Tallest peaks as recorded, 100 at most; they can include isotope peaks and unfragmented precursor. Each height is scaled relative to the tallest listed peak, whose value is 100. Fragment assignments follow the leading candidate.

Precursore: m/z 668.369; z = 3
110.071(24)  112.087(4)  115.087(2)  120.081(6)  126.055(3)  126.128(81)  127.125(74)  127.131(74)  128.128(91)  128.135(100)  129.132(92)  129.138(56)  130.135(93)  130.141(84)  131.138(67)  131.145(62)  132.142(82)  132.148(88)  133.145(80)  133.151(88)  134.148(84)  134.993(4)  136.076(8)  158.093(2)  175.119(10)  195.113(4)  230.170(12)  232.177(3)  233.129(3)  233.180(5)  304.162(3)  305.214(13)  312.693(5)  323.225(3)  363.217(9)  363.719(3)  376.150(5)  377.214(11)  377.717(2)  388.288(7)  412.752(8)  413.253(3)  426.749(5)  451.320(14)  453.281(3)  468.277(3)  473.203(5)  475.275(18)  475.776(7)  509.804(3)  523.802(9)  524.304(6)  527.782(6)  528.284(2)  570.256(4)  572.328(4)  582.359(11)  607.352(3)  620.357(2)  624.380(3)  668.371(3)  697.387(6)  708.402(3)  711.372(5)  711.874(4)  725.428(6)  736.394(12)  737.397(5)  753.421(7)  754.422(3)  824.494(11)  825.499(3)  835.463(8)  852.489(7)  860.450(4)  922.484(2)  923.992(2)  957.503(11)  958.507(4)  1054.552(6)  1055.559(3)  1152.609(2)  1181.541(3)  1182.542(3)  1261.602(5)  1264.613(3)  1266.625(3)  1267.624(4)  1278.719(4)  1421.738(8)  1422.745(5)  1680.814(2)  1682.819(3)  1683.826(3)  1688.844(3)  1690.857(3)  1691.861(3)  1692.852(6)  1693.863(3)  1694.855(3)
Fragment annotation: 128.135 (reporter), 130.135 (reporter), 129.132 (reporter), 128.128 (reporter), 132.148 (reporter), 133.151 (reporter), 130.141 (reporter), 134.148 (reporter), 132.142 (reporter), 126.128 (reporter), 133.145 (reporter), 127.125 (reporter), 127.131 (reporter), 131.138 (reporter), 131.145 (reporter), 129.138 (reporter), 475.275 (b5^2), 451.320 (y1), 305.214 (intact tag), 736.394 (b3-17), 377.214 (b3^2), 582.359 (y2), 957.503 (y5), 824.494 (a4), 523.802 (b6^2), 136.076 (imm Y), 835.463 (b4-17), 1421.738 (b9), 753.421 (b3), 475.776 (b5^2 M+1), 852.489 (b4), 697.387 (y3), 527.782 (y6^2), 524.304 (b6^2 M+1), 725.428 (a3), 1054.552 (y6), 1422.745 (b9 M+1), 711.372 (b9^2), 312.693 (b2^2), 426.749 (b4^2), 473.203 (internal PPYD), 737.397 (b3-17 M+1), 376.150 (internal PYD), 860.450 (y4), 958.507 (y5 M+1), 570.256 (internal PPPYD), 572.328 (b7^2), 195.113 (internal PP), 711.874 (b9^2 M+1), 112.087 (imm R-17), 825.499 (a4 M+1), 668.371 (precursor^3), 754.422 (b3 M+1), 1055.559 (y6 M+1), 468.277 (b1), 607.352 (b2-17), 624.380 (b2), 528.284 (y6^2 M+1), 377.717 (b3^2 M+1)
Interpretation: (+304.21)-YREVPPPYDMK(+304.21)
Posterior probability: 0.99
Modifications: a TMTpro tag on the N-terminus and a TMTpro tag on K11 | Monoisotopic mass: 2002.0843 Da | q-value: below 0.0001 | Protein's organism: Homo sapiens | Measured neutral mass: 2002.085 Da

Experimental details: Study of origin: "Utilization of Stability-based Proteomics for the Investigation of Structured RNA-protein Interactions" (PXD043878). The material is from Homo sapiens. Recorded for this sample: strain: LNCaP; material: nuclear lysate. Peptides were produced with trypsin as the protease. The spectra come from Orbitrap Exploris 480, and fragmentation was by HCD.